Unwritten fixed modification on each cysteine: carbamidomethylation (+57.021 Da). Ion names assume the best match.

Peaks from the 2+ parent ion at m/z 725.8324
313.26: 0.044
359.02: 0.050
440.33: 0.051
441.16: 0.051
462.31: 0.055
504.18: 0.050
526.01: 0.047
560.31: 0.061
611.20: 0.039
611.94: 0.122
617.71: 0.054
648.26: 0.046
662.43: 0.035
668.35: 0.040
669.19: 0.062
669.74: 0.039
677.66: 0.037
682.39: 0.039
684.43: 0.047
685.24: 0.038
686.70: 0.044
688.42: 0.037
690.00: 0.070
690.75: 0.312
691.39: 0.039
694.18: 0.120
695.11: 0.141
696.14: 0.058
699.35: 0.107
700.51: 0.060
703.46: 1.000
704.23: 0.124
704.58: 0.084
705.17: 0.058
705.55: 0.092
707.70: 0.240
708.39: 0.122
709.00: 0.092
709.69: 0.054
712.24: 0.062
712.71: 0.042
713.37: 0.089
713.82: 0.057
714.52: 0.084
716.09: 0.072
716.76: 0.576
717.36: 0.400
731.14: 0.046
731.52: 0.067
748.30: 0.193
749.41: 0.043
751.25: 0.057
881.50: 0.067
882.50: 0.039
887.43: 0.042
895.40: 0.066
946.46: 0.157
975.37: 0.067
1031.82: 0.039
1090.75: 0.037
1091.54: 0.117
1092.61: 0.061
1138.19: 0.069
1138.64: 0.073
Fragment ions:
462.31	y4
703.46	y7 +PGS
946.46	y9 +GW
748.30	b7
313.26	b3-H2O
716.76	precursor-H2O²⁺
749.41	b7 13C
Candidates:
* SENSSGWPGSSISR [90%]
Formula: C59H91N19O24
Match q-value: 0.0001
Order not fixed by the main ion series: S1-S5, G6-W7, P8-S10, S11-R14

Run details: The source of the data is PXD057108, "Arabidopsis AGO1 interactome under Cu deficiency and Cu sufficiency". Organism(s): Arabidopsis thaliana. Seedlings grown 12 days on Cu-sufficient or Cu-deficient plates; TST-AGO1 complexes purified on Strep-Tactin XT; short SDS-PAGE, in-gel trypsin digestion, C18 desalting; nanoLC C18 60 min gradient, Orbitrap Fusion positive DDA Top50 with CID ion-trap MS/MS. The sample: strain: Col-0; material: seedlings; time: 12 days growth; extract: Strep-Tactin affinity purification of TST-AGO1 complexes. The proteins had been digested by trypsin. Note that the data were acquired on Orbitrap Fusion with CID fragmentation. Fragment masses are of low resolution, good to about 0.5 m/z.